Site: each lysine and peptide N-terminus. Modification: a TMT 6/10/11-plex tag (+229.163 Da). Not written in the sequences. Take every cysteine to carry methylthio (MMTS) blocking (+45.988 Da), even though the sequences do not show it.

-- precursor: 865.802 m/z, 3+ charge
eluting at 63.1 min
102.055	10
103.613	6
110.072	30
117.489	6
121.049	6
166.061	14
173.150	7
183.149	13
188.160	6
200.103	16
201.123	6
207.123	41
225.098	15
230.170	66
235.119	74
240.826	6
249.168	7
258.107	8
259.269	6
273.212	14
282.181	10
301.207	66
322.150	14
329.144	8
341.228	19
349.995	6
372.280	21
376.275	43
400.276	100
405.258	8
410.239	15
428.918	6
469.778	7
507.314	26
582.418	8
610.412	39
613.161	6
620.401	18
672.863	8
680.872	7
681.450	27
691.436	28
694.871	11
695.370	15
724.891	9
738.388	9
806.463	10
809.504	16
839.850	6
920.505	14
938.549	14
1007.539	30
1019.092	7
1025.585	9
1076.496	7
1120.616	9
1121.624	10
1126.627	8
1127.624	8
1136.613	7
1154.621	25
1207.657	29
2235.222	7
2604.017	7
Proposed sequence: AVPIAQESEPHSLSNDALMK, very high
Modifications: only the fixed ones
Formula: C107[13C]8H189N27[15N]2O36S
Cleavages seen: 18 of 19
Cleavage: one end was not made by the enzyme
Assigned peaks:
102.055	10 [imm. E]
103.613	6 [unassigned]
110.072	30 [imm. H]
117.489	6 [unassigned]
121.049	6 [unassigned]
166.061	14 [unassigned]
173.150	7 [unassigned]
183.149	13 [unassigned]
188.160	6 [unassigned]
200.103	16 [int AQ]
201.123	6 [int SL]
207.123	41 [int PH-CO]
225.098	15 [int HS]
230.170	66 [tag ion]
235.119	74 [int PH]
240.826	6 [unassigned]
249.168	7 [unassigned]
258.107	8 [int QE]
259.269	6 [unassigned]
273.212	14 [a1+]
282.181	10 [int PIA]
301.207	66 [b1+]
322.150	14 [int PHS]
329.144	8 [int AQE]
341.228	19 [unassigned]
349.995	6 [unassigned]
372.280	21 [a2+]
376.275	43 [y1+]
400.276	100 [b2+]
405.258	8 [unassigned]
410.239	15 [int PIAQ]
428.918	6 [unassigned]
469.778	7 [unassigned]
507.314	26 [y2+]
582.418	8 [a4+]
610.412	39 [b4+]
613.161	6 [unassigned]
620.401	18 [y3+]
672.863	8 [y10++]
680.872	7 [unassigned]
681.450	27 [b5+]
691.436	28 [y4+]
694.871	11 [b11++]
695.370	15 [b11++ iso1]
724.891	9 [unassigned]
738.388	9 [b12++]
806.463	10 [y5+]
809.504	16 [b6+]
839.850	6 [unassigned]
920.505	14 [y6+]
938.549	14 [b7+]
1007.539	30 [y7+]
1019.092	7 [unassigned]
1025.585	9 [b8+]
1076.496	7 [unassigned]
1120.616	9 [y8+]
1121.624	10 [y8+ iso1]
1126.627	8 [a9+]
1127.624	8 [a9+ iso1]
1136.613	7 [b9-H2O+]
1154.621	25 [b9+]
1207.657	29 [y9+]
2235.222	7 [unassigned]
2604.017	7 [unassigned]

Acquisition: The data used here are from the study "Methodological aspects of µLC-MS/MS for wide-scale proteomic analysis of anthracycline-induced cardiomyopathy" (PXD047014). Material from Oryctolagus cuniculus was analysed. Recorded for this sample: strain: New Zealand White; material: left ventricular myocardium; tmt channels: daunorubicin-treated and saline control, 3 animals each. The sample was digested using trypsin. The instrument was Q Exactive, and the fragmentation method was HCD.